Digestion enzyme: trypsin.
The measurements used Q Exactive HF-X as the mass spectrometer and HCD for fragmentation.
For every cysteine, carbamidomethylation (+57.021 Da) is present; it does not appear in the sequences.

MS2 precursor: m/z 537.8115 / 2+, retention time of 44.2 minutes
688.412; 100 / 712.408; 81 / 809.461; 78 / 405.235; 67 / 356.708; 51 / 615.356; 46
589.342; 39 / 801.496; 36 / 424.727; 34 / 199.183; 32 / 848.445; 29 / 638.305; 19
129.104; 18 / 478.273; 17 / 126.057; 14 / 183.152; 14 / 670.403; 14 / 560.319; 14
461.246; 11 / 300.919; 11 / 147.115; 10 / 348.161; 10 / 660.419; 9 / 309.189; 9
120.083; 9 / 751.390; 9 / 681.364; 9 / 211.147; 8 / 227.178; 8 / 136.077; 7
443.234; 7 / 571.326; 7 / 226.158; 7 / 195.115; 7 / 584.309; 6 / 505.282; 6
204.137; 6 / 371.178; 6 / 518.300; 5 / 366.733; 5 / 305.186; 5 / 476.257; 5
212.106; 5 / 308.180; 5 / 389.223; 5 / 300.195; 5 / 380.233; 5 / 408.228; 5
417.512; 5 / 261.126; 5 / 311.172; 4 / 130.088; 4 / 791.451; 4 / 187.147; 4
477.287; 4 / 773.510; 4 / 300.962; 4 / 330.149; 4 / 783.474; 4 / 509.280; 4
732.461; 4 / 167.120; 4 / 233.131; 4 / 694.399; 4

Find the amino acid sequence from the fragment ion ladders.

Precursor: m/z 537.8115; charge: 2+; neutral mass: 1073.608 Da.

Stepping through the y ions from the C-terminus, beginning from water plus a proton (19.018):
y1 147.115: +128.097 = K
y(n) 478.273: +331.158 = a gap (residues unknown)
y(n) 638.305: +160.032 = C(+57.02)
y(n) 751.390: +113.085 = L/I
y(n) 848.445: +97.055 = P
From the last y ion to the intact peptide (MH+): 226.17 = perhaps L/I + L/I

The b-ion series, read from the N-terminus, with a start of 1.007 (one proton):
b2 227.178: +226.171 = perhaps L/I + L/I
b(n) 694.399: +467.221 = a gap (residues unknown)
Gap between the last b ion and the whole peptide (MH+, less water): 362.21 = a gap (residues unknown)

The complement of y 478.273 lies 97.05 from b 694.399: P
The complement of y 147.115 lies 234.11 from b 694.399: maybe A + Y, or F + S, or H + P; order not shown

What the steps support is [226.171 Da]PLCP[234.11 Da]K; they leave the rest open. Leu and Ile weigh the same, so both are written L.

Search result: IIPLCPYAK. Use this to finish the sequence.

- II: calculated 226.168, observed 226.171
- YA: calculated 234.100, observed 234.11
Its calculated mass is 1073.594 Da, and the precursor gives 1073.608.

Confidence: confident
Fragment matches:
129.104 → y1-H2O
130.088 → y1-NH3
136.077 → immonium Y
147.115 → y1
199.183 → a2
227.178 → b2
424.727 → y7++
461.246 → y4-NH3
478.273 → y4
638.305 → y5
694.399 → b6
751.390 → y6
848.445 → y7
Further peaks fit a co-eluting peptide: KPYSIVIPPPNVTGK, charge 3, m/z 537.32; its peaks: y2 204.137, b2 226.158, y3 305.186, b3 389.223, b4 476.257, y5 518.300, b5 589.342, y6 615.356, b6 688.412, y7 712.408, b7 801.496, y8 809.461